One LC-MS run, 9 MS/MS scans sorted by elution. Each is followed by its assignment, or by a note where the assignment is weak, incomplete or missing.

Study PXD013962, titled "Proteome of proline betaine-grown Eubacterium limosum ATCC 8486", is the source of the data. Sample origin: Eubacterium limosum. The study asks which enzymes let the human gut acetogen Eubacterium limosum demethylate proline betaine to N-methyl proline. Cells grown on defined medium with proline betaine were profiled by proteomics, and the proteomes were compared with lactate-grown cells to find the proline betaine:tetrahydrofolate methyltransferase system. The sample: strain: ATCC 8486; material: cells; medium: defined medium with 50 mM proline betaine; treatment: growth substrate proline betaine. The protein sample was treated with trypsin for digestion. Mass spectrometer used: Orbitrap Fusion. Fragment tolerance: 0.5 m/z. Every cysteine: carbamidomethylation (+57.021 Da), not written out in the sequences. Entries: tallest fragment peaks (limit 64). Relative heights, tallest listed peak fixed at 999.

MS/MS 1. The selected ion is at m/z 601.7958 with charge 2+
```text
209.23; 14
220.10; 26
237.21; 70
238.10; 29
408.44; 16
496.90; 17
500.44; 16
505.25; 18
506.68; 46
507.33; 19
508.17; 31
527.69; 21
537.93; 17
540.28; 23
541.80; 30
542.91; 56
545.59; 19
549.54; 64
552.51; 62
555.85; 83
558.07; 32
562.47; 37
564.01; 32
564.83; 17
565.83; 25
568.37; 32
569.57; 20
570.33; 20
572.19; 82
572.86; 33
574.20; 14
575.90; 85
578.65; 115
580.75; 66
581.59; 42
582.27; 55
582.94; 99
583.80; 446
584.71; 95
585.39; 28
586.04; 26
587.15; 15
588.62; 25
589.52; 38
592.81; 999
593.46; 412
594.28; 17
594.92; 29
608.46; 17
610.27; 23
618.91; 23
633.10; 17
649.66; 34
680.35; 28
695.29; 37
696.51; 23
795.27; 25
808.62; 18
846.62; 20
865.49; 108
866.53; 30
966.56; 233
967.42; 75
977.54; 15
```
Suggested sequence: VHTGLTADCTK, very high, 99%
Molecular formula: C49H83N15O18S; Explained intensity: 38%; Source protein: Electron transfer flavoprotein subunit alpha (B2M23_01170, A0A0U3GD27); Residues: 117-127
Interpreted peaks: 695.29 y(6); 865.49 y(8); 966.56 y(9); 552.51 y(10)^2; 237.21 b(2); 680.35 b(7); 592.81 prec-H2O^2; 866.53 y(8) isotope; 967.42 y(9) isotope

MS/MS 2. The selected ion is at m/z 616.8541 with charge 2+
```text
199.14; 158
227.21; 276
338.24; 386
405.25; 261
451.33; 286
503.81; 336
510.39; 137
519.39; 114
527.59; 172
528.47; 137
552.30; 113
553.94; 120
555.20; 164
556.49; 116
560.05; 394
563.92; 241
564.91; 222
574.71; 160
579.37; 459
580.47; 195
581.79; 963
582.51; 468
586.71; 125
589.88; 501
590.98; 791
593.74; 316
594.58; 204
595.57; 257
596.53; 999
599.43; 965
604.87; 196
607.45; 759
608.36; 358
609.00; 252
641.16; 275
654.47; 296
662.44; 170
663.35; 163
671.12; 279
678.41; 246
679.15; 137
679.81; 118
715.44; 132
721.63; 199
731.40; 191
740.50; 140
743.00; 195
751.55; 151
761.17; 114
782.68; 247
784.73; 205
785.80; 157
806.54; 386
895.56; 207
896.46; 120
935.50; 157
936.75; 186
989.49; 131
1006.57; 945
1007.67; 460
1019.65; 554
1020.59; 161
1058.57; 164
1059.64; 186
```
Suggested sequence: LIAEQVQIYR, very high, 99%
Molecular formula: C56H93N15O16; Explained intensity: 27%; Source protein: Type I restriction enzyme endonuclease subunit (B2M23_14885, A0AAC9QW72); Residues: 856-865
Interpreted peaks: 338.24 y(2); 451.33 y(3); 579.37 y(4); 678.41 y(5); 806.54 y(6); 935.50 y(7); 1006.57 y(8); 503.81 y(8)^2; 227.21 b(2); 654.47 b(6); 895.56 b(8); 1058.57 b(9); 199.14 a(2); 580.47 y(4) isotope; 896.46 b(8) isotope; 1007.67 y(8) isotope

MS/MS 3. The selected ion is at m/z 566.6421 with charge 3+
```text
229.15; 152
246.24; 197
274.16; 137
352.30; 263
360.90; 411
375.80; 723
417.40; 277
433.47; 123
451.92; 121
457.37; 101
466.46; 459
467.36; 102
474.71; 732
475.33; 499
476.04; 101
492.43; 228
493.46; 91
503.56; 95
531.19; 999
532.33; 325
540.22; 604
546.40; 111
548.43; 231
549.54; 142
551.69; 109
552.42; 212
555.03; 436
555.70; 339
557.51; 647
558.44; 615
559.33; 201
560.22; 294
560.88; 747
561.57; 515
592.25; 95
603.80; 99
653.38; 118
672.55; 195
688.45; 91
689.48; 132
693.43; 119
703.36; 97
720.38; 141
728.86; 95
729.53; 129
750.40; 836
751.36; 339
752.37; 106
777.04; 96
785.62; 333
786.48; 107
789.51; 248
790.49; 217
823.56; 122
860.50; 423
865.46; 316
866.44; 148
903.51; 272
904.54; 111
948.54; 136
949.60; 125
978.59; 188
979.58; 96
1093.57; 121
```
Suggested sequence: KIIHIDIDPTEFEK, very high, 99%
Molecular formula: C78H124N18O24; Explained intensity: 39%
Interpreted peaks: 552.42 y(4); 653.38 y(5); 750.40 y(6); 375.80 y(6)^2; 865.46 y(7); 433.47 y(7)^2; 978.59 y(8); 1093.57 y(9); 603.80 y(10)^2; 672.55 y(11)^2; 728.86 y(12)^2; 785.62 y(13)^2; 492.43 b(4); 720.38 b(6); 360.90 b(6)^2; 417.40 b(7)^2; 948.54 b(8); 474.71 b(8)^2; 560.88 prec-H2O^3; 493.46 b(4) isotope; 751.36 y(6) isotope; 866.44 y(7) isotope; 979.58 y(8) isotope

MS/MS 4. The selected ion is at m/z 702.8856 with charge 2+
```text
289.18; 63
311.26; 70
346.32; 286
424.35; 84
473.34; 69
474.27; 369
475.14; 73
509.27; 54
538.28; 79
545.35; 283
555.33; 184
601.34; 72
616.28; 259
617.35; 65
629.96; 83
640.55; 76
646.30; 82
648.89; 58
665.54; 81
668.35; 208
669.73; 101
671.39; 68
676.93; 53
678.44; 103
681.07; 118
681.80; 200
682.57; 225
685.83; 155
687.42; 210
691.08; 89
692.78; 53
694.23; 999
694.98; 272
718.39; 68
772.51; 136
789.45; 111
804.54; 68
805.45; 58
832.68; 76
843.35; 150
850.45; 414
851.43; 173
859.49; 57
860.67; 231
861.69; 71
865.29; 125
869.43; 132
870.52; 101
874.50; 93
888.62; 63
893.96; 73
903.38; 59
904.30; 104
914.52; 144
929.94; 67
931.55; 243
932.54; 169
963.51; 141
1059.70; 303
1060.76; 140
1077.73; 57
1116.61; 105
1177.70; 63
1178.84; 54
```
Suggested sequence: NLTLIYAAAQGNR, very high, 99%
Molecular formula: C61H101N19O19; Explained intensity: 58%
Interpreted peaks: 289.18 y(2); 346.32 y(3); 474.27 y(4); 545.35 y(5); 616.28 y(6); 687.42 y(7); 850.45 y(8); 963.51 y(9); 1177.70 y(11); 555.33 b(5); 718.39 b(6); 789.45 b(7); 931.55 b(9); 1059.70 b(10); 1116.61 b(11); 311.26 b(3)-H2O; 424.35 b(4)-H2O; 538.28 b(5)-NH3; 772.51 b(7)-NH3; 914.52 b(9)-NH3; 694.23 prec-H2O^2; 475.14 y(4) isotope; 617.35 y(6) isotope; 851.43 y(8) isotope; 932.54 b(9) isotope; 1060.76 b(10) isotope; 1178.84 y(11) isotope

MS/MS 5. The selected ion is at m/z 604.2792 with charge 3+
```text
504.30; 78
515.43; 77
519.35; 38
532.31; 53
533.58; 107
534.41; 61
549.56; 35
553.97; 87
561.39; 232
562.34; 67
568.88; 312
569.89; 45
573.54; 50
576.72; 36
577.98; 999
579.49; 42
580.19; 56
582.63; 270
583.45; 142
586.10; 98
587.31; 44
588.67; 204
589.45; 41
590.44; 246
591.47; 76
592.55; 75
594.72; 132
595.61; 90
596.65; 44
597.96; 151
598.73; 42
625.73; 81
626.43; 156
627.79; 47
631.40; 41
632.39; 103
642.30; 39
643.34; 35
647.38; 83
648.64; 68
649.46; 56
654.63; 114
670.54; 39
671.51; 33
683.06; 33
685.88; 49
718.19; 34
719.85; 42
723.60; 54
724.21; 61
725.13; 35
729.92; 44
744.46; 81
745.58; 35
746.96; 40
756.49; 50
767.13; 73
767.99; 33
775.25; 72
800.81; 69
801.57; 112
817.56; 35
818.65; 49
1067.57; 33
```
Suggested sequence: MNTECVAM(+15.99)LLAGGQGSR, low, 55% / M(+15.99)NTECVAMLLAGGQGSR, very low, 35%
Source protein: Glucose-1-phosphate adenylyltransferase (glgC, A0AAC9QTF4); Residues: 2-18
Interpreted peaks under the best match: 504.30 y(5); 561.39 y(6); 632.39 y(7); 588.67 y(12)^2; 533.58 b(9)^2; 590.44 b(10)^2; 625.73 b(11)^2; 654.63 b(12)^2; 562.34 y(6) isotope

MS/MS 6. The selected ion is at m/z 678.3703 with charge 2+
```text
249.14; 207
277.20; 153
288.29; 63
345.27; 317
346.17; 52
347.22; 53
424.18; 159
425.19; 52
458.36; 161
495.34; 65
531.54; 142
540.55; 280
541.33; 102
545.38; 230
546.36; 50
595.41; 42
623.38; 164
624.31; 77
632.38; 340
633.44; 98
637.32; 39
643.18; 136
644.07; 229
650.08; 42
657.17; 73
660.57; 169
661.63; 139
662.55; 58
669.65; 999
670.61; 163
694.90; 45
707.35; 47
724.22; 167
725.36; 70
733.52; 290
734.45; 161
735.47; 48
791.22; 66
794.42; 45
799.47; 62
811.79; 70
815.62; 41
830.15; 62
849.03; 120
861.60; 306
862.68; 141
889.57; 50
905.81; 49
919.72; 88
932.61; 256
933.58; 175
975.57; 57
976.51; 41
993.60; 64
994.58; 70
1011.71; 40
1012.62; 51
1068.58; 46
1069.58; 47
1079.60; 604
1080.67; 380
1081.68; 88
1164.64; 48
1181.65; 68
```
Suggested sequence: YIFAQTSSIGLR, very high, 99%
Molecular formula: C62H98N16O18; Explained intensity: 71%; Source protein: Pyridinium-3,5-bisthiocarboxylic acid mononucleotide nickel insertion protein (larC, A0ABT5USZ5); Residues: 308-319
Interpreted peaks: 288.29 y(2); 345.27 y(3); 458.36 y(4); 545.38 y(5); 632.38 y(6); 733.52 y(7); 861.60 y(8); 932.61 y(9); 1079.60 y(10); 540.55 y(10)^2; 277.20 b(2); 424.18 b(3); 495.34 b(4); 623.38 b(5); 1068.58 b(10); 1181.65 b(11); 531.54 y(10)-H2O^2; 707.35 b(6)-NH3; 794.42 b(7)-NH3; 993.60 b(9)-H2O; 994.58 b(9)-NH3; 1164.64 b(11)-NH3; 249.14 a(2); 595.41 a(5); 669.65 prec-H2O^2; 425.19 b(3) isotope; 546.36 y(5) isotope; 624.31 b(5) isotope; 633.44 y(6) isotope; 734.45 y(7) isotope; 862.68 y(8) isotope; 933.58 y(9) isotope; 1080.67 y(10) isotope

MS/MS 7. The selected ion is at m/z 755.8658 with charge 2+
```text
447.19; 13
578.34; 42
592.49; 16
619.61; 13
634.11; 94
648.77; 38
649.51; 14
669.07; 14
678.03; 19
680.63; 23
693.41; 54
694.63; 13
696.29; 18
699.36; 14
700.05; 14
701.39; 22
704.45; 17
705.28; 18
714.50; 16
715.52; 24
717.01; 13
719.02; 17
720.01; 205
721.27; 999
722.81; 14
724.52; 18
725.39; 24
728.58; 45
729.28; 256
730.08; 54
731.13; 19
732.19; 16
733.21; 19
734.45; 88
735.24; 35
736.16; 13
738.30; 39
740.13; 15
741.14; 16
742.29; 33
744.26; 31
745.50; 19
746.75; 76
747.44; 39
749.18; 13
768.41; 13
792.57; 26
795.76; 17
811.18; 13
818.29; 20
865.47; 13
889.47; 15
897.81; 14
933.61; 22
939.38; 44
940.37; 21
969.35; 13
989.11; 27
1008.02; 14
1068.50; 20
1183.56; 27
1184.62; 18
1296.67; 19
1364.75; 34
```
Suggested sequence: ITIDEFVDMYHK, high, 90%
Molecular formula: C69H103N15O21S; Explained intensity: 11%
Interpreted peaks: 578.34 y(4); 693.41 y(5); 792.57 y(6); 939.38 y(7); 1068.50 y(8); 1183.56 y(9); 933.61 b(8); 1364.75 b(11); 701.39 b(6)-H2O; 940.37 y(7) isotope; 1184.62 y(9) isotope

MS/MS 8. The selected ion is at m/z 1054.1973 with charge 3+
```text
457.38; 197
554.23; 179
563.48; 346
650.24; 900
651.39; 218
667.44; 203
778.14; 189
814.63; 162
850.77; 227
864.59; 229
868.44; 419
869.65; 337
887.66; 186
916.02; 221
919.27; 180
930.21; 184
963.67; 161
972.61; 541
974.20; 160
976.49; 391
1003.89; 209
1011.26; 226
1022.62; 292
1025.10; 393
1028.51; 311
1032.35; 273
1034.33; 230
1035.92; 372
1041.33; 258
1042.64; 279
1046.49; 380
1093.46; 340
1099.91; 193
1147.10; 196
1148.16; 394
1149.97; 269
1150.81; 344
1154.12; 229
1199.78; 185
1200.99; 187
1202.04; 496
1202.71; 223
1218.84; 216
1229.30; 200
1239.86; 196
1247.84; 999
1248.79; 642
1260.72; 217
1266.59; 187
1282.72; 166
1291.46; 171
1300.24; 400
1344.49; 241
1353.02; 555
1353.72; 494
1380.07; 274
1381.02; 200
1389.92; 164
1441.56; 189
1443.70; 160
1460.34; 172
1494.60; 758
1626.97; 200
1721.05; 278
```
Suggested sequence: IETLPIPVIAAVNGFALGGGCELSMSCDIR, high, 90%
Molecular formula: C137H226N36O43S3; Explained intensity: 34%
Interpreted peaks: 563.48 y(4); 650.24 y(5); 868.44 y(7); 1441.56 y(13); 778.14 y(14)^2; 972.61 y(18)^2; 1093.46 y(21)^2; 1149.97 y(22)^2; 1247.84 y(24)^2; 1353.02 y(26)^2; 457.38 b(4); 554.23 b(5); 667.44 b(6); 976.49 b(9); 1147.10 b(23)^2; 1380.07 b(27)^2; 651.39 y(5) isotope

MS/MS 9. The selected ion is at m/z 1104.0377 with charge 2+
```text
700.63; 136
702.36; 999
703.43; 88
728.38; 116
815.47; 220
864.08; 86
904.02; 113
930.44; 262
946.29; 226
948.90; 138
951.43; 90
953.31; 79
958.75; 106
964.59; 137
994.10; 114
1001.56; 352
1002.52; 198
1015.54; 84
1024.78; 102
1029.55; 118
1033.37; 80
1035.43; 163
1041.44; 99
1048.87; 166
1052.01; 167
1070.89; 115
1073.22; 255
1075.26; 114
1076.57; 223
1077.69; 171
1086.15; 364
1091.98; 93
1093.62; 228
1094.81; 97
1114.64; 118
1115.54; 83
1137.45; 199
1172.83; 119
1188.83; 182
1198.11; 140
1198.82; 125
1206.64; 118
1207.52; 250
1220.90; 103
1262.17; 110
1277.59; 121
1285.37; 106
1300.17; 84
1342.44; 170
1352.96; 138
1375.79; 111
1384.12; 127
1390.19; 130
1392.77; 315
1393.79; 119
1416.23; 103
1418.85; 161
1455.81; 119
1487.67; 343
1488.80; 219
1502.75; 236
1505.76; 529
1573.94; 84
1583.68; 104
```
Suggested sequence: LSYDIICDIIADIPDEWR, high, 90%
Molecular formula: C99H151N23O32S; Explained intensity: 36%; Source protein: HipA-like kinase domain-containing protein (B2M23_20740, A0AAC9QYH1); Residues: 213-230
Interpreted peaks: 702.36 y(5); 815.47 y(6); 930.44 y(7); 1001.56 y(8); 1114.64 y(9); 1502.75 y(12); 1093.62 b(9); 1206.64 b(10); 1392.77 b(12); 1505.76 b(13); 703.43 y(5) isotope; 1002.52 y(8) isotope; 1094.81 b(9) isotope; 1115.54 y(9) isotope; 1393.79 b(12) isotope